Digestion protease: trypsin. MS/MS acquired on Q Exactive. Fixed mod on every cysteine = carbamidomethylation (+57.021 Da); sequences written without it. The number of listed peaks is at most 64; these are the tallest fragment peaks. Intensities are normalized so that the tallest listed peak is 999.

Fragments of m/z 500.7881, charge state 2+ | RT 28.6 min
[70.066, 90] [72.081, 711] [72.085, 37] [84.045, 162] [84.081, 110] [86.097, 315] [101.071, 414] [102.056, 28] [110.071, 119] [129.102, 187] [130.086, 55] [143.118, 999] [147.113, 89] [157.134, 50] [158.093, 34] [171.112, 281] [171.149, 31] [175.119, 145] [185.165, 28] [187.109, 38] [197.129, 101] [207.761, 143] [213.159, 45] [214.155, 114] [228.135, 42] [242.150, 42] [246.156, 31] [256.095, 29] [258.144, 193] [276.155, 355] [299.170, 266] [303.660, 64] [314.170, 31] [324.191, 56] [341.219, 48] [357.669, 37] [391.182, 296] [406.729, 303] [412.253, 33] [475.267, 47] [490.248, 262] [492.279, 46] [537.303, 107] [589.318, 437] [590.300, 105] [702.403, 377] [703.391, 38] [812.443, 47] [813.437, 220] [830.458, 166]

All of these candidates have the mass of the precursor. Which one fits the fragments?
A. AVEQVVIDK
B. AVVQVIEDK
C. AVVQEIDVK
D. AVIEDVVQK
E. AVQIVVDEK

AVQIVVDEK, choice E.

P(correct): 0.99
Peak assignments: V immonium at 72.08; E-18 immonium at 84.05; K-17 immonium at 84.08; L/I immonium at 86.10; Q immonium at 101.07; E immonium at 102.06; y1-18 at 129.10; y1-17 at 130.09; a2 at 143.12; y1 at 147.11; b2 at 171.11; internal IV-28 at 185.17; internal IV at 213.16; internal QI-28 at 214.16; internal VQ at 228.14; internal QI at 242.15; y2-18 at 258.14; y2 at 276.16; b3 at 299.17; internal VVD at 314.17; internal VQI at 341.22; y3 at 391.18; y7-18^2+ at 406.73; b4 at 412.25; y4 at 490.25; prec-17^2+ at 492.28; y5 at 589.32; y6 at 702.40; y7-18 at 812.44; y7-17 at 813.44; y7 at 830.46